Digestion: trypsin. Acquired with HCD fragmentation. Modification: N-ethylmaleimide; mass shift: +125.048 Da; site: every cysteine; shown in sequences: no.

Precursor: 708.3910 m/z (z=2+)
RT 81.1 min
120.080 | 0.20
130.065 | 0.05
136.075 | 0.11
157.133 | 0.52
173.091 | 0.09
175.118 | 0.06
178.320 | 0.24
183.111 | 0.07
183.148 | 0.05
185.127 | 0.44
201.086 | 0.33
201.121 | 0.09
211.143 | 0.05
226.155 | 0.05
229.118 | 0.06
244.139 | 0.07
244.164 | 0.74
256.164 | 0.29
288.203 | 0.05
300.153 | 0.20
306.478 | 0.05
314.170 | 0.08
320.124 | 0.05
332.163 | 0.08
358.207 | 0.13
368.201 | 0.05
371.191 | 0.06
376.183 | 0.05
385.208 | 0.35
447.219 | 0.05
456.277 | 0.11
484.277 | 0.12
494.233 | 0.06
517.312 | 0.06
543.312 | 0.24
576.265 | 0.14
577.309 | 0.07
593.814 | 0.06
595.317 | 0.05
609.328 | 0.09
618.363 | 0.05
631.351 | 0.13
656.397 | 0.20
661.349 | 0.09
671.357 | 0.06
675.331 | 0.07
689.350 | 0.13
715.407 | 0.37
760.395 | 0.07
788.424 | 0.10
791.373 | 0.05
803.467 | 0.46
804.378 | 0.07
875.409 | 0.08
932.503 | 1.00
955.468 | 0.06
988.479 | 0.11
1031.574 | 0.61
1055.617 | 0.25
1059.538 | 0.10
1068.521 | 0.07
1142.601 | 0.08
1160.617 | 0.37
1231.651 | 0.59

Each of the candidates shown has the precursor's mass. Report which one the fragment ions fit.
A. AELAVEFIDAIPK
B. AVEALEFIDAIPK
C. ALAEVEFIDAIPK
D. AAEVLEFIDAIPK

(C)

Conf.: secure
Identified fragments: 120.08 is imm F, 157.13 is a2, 173.09 is int(AE-CO), 183.15 is int(IP-CO), 185.13 is b2, 201.09 is int(AE), 201.12 is int(EV-CO), 211.14 is int(IP), 226.16 is y2-H2O, 229.12 is int(EV), 244.16 is y2, 256.16 is b3, 300.15 is int(AEV), 314.17 is int(LAE), 376.18 is int(VEF), 385.21 is b4, 447.22 is int(FIDA), 456.28 is a5, 484.28 is b5, 543.31 is y5, 595.32 is b6-H2O, 656.40 is y6, 760.40 is b7, 803.47 is y7, 932.50 is y8, 988.48 is b9, 1031.57 is y9, 1059.54 is b10, 1142.60 is y10-H2O, 1160.62 is y10, 1231.65 is y11